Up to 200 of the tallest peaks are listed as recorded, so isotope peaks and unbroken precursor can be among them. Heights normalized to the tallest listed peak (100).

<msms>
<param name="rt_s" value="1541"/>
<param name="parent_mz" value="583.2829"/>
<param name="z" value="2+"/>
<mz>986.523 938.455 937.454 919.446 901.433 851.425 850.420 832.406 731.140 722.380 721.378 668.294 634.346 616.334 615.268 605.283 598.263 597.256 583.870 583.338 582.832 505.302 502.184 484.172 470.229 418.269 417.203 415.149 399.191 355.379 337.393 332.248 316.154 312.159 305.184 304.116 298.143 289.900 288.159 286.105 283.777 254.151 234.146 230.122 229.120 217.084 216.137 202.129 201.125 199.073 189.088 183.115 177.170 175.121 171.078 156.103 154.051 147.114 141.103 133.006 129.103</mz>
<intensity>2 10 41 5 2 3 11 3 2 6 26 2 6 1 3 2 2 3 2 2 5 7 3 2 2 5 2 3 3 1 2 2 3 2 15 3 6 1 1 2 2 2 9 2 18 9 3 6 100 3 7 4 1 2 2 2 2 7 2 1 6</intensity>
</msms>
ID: DLSESESIASK
Confidence: 99%
PTMs: none
Calculated mass: 1164.5510 Da
Precursor error: +0.2 ppm
Matched intensity: 83%
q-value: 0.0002
From protein: Protein PRRC2C-like (LOC113493000, A0A7E5VE28)
Position in protein: 945-955
Taxon: Trichoplusia ni
Annotation: 147.11 = y1 +K, 234.15 = y2 +S, 305.18 = y3 +A, 418.27 = y4 +I, 505.30 = y5 +S, 634.35 = y6 +E, 721.38 = y7 +S, 850.42 = y8 +E, 937.45 = y9 +S, 229.12 = b2 +DL, 316.15 = b3 +S, 129.10 = y1-H2O, 216.14 = y2-H2O, 616.33 = y6-H2O, 832.41 = y8-H2O, 417.20 = y8-NH3 2+, 919.45 = y9-H2O, 298.14 = b3-H2O, 201.13 = a2, 288.16 = a3, 189.09 = SE-CO internal, 199.07 = SE-H2O internal, 217.08 = SE internal, 286.11 = SES-H2O internal, 304.12 = SES internal, 202.13 = a2 13C, 230.12 = b2 13C, 722.38 = y7 13C, 851.43 = y8 13C, 938.46 = y9 13C

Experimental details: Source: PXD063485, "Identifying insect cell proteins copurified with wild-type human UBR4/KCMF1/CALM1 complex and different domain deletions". Organism: Trichoplusia ni. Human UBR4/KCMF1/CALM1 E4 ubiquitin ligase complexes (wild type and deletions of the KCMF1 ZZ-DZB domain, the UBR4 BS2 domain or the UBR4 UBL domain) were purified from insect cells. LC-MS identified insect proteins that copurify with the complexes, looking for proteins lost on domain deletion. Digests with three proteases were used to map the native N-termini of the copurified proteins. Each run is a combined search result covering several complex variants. The sample: strain: High Five cells; material: purified recombinant human UBR4/KCMF1/CALM1 complex with copurified insect proteins; extract: HisTrap affinity and size-exclusion purification. The digestion used trypsin. Instrument: Orbitrap Exploris 480; fragmentation: HCD.